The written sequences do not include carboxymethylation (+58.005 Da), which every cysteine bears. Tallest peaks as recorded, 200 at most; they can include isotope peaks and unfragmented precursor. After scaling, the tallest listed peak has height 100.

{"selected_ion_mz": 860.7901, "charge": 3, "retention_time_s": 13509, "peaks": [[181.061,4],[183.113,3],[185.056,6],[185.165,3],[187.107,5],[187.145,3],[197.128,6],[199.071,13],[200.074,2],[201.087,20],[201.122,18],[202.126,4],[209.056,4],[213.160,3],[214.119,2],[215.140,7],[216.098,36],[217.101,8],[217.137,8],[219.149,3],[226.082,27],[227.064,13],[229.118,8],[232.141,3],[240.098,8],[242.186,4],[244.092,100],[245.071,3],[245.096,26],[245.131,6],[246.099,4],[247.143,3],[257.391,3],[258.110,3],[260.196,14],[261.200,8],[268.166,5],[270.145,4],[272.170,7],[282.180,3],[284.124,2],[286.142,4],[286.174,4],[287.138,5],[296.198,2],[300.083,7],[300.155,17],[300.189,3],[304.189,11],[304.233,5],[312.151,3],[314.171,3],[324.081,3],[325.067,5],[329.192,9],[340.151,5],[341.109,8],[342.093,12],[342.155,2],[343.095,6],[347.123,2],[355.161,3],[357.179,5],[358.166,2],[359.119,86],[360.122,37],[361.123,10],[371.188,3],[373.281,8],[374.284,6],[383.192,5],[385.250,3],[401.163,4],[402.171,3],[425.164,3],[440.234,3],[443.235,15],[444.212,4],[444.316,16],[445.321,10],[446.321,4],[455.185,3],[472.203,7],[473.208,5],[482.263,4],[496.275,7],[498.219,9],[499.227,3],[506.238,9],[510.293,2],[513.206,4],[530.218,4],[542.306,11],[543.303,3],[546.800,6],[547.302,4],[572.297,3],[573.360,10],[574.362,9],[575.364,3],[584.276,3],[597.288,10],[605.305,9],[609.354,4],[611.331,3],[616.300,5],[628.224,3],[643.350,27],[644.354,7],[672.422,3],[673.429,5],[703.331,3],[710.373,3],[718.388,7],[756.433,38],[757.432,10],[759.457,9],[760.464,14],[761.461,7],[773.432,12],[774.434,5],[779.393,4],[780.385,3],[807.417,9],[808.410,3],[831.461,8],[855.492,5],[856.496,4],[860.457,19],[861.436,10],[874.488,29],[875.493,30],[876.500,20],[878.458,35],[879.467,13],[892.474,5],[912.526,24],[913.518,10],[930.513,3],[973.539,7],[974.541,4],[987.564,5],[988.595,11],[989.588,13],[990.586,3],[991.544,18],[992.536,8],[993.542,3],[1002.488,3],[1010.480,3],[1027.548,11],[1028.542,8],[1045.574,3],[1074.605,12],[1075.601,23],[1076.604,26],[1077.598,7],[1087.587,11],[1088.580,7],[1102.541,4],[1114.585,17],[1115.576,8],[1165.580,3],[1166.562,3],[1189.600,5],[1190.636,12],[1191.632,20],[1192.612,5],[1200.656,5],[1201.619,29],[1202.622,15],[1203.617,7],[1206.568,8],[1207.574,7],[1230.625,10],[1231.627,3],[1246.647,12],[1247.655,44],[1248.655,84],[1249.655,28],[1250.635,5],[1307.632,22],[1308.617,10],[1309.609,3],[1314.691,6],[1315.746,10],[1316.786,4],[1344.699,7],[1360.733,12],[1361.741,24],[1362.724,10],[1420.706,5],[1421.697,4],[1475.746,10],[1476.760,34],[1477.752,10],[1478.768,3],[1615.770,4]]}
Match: VPADVDPLAITSSLSSDGVLTVNGPR - secure
Mods: none | Molecular formula: C111H186N30O40 | Precursor error: +1.6 ppm | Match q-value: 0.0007 | From protein: Alpha-crystallin B chain (CRYAB, A0A2R8P261) | Precursor neutral mass: 2579.348 Da | Residues the ladder does not order: V1-P2, P7-L8, T11-S13, P25-R26
Fragment matches: 197.128 b2; 268.166 b3; 272.170 y2; 282.180 int(PLA); 284.124 int(PAD); 286.142 int(ADV); 286.174 int(AIT); 329.192 y3; 383.192 b4; 401.163 int(ADVD); 443.235 y4; 482.263 b5; 498.219 int(PADVD); 499.227 int(PADVD) isotope; 542.306 y5; 597.288 b6; 643.350 y6; 644.354 y6 isotope; 756.433 y7; 757.432 y7 isotope; 807.417 b8; 855.492 y8; 856.496 y8 isotope; 878.458 b9; 879.467 b9 isotope; 912.526 y9; 973.539 b10-H2O; 974.541 b10-H2O isotope; 991.544 b10; 1027.548 y10; 1114.585 y11; 1192.612 y24++; 1201.619 y12; 1202.622 y12 isotope; 1203.617 y12 2nd isotope; 1248.655 b13-H2O; 1249.655 b13-H2O isotope; 1314.691 y13; 1361.741 b14-H2O

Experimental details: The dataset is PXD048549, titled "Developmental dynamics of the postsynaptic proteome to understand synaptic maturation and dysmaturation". The study covers Callithrix jacchus and Mus musculus. Sample conditions: health: normal; time: adult; extract: postsynaptic density fraction. Proteins were proteolysed with trypsin. Peptides were fragmented with HCD and the spectra were recorded on Q Exactive HF-X.